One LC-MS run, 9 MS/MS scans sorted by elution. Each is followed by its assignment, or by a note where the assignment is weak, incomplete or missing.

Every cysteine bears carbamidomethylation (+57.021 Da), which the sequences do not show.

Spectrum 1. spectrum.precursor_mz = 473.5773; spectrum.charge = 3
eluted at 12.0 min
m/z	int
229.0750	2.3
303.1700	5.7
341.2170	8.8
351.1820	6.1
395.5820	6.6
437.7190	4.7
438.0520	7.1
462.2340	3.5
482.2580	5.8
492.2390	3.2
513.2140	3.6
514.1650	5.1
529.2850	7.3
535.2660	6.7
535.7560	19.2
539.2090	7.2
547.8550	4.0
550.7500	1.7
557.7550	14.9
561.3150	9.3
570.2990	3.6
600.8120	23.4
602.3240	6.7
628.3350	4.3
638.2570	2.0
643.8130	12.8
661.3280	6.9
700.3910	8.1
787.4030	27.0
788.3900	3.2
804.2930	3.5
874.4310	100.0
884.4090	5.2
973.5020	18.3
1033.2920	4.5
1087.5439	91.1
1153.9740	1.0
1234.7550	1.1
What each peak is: none made
Top hit: no reliable match

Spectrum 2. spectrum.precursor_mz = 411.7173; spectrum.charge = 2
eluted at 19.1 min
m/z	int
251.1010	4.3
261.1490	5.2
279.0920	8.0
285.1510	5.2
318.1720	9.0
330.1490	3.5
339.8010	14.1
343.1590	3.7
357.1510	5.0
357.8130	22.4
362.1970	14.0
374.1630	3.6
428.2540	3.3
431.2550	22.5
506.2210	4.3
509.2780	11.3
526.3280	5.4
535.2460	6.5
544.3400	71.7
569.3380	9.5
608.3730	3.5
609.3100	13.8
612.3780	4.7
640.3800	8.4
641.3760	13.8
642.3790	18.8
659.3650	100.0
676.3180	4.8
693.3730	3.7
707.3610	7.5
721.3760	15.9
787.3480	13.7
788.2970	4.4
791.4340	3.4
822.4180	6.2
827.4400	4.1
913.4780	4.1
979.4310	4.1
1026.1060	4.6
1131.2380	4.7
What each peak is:
  261.15 y2 +NK
  318.17 y3 +G
  431.26 y4 +L
  544.34 y5 +L
  659.37 y6 +D
  279.09 b2 +YD
  676.32 b6
  374.16 b3-H2O
  251.10 a2
  822.42 precursor
  285.15 int LGN
Top hit: YDLLGNK (strong, 95%)
Chemical formula: C37H59N9O12 | Protein match: Uncharacterized protein (PDIGIT_LOCUS10910, A0A9W4UKS9)

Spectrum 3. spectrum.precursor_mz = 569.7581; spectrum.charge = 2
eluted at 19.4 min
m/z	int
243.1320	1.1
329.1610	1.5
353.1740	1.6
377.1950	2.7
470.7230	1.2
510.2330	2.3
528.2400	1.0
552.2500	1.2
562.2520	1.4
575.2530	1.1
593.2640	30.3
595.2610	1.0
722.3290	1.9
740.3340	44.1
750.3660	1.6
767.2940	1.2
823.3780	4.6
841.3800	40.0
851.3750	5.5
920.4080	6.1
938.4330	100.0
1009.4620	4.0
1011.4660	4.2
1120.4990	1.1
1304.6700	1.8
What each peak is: none made
Top hit: not identified

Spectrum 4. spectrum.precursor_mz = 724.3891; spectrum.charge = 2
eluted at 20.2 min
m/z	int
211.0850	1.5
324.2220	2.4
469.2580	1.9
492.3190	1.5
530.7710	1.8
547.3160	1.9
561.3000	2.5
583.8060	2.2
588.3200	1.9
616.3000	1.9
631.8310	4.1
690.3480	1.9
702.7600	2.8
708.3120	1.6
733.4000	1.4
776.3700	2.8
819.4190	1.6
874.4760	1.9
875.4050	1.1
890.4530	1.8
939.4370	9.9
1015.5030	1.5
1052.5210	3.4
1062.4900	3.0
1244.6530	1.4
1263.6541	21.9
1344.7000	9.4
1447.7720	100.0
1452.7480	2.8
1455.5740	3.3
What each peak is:
  776.37 y8
  939.44 y9 +Y
  1052.52 y10 +L
  631.83 y12 2+ +PL
  874.48 b8
  530.77 b10 2+ +AD
  1244.65 b12 +AI
  492.32 b5-NH3
  1447.77 precursor
Top hit: GKPLLYSDADAIGK (strong, 90%)
Chemical formula: C65H106N16O21 | Protein match: Programmed cell death protein 2 C-terminal domain-containing protein (PDIGIT_LOCUS11563, A0A9W4XRY1)

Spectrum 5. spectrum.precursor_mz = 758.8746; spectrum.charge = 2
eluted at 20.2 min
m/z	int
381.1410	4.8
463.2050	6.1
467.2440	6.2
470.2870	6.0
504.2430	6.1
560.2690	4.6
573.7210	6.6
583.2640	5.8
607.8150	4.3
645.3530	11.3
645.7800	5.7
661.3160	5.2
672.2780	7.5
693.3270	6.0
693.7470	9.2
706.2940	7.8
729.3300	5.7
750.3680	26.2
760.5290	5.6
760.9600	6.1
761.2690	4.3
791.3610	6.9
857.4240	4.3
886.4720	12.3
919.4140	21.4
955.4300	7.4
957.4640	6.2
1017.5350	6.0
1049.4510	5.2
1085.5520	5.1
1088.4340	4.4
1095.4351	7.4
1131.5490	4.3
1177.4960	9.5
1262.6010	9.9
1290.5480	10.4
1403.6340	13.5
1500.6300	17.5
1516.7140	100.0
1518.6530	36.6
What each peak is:
  560.27 y4
  661.32 y5 +T
  919.41 y7 +EE
  1177.50 y9 +EE
  1290.55 y10 +L
  645.78 y10 2+
  1403.63 y11 +L
  957.46 b8
  1085.55 b9 +Q
  693.33 y11-H2O 2+
  750.37 precursor-NH3 2+
Top hit: ILLEEEETQEQR (moderate, 80%)

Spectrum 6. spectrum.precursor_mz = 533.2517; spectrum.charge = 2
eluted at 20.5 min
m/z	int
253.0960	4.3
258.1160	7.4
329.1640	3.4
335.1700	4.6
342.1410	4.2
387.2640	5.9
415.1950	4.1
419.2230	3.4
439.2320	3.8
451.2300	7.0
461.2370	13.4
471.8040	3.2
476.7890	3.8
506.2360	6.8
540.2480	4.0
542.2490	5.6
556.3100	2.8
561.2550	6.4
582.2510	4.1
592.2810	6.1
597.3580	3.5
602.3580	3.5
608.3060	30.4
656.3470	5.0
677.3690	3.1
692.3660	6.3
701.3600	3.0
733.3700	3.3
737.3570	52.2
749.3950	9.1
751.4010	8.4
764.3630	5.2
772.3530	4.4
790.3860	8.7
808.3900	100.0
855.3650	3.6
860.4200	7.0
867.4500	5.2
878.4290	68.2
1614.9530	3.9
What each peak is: none made
Top hit: unidentified

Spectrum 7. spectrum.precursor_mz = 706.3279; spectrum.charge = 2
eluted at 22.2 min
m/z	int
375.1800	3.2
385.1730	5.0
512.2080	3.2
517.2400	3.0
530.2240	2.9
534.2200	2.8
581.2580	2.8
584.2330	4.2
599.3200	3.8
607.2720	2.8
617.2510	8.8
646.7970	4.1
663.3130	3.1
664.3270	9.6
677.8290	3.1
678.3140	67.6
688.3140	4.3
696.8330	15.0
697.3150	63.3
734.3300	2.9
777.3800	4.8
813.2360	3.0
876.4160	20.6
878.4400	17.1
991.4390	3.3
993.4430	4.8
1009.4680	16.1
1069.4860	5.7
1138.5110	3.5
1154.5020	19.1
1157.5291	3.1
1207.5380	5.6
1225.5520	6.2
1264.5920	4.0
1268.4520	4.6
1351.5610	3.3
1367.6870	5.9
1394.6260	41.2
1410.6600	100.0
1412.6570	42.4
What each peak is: none made
Top hit: unassigned

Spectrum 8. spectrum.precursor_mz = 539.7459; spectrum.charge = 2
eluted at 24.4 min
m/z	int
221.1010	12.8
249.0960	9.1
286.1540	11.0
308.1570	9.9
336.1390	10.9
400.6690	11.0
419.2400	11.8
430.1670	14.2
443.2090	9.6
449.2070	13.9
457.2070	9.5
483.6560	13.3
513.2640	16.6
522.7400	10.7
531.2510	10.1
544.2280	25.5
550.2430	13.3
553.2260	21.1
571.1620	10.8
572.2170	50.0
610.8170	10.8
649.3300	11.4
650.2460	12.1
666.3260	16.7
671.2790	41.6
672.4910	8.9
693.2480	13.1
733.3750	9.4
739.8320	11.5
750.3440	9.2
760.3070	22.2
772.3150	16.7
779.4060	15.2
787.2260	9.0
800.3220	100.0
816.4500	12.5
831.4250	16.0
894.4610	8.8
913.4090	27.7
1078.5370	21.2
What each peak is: none made
Top hit: no peptide assigned

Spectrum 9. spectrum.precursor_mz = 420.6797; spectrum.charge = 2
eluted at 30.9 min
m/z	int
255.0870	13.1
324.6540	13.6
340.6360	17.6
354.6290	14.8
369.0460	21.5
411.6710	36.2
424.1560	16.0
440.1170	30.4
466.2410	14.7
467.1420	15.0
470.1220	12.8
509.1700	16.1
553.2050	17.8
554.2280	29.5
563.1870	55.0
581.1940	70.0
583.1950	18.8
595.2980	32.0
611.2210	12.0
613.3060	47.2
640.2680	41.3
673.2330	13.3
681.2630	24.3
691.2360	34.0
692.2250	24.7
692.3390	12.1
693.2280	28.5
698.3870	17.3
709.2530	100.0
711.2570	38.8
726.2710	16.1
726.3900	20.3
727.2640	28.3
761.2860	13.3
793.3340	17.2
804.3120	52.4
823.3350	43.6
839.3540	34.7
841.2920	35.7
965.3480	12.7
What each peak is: none made
Top hit: not identified

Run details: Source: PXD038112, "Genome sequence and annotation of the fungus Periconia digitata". Sample from Periconia digitata. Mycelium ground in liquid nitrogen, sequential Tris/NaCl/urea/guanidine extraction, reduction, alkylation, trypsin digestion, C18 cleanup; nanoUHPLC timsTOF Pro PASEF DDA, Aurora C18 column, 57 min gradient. Enzyme: trypsin. Data acquired on timsTOF Pro.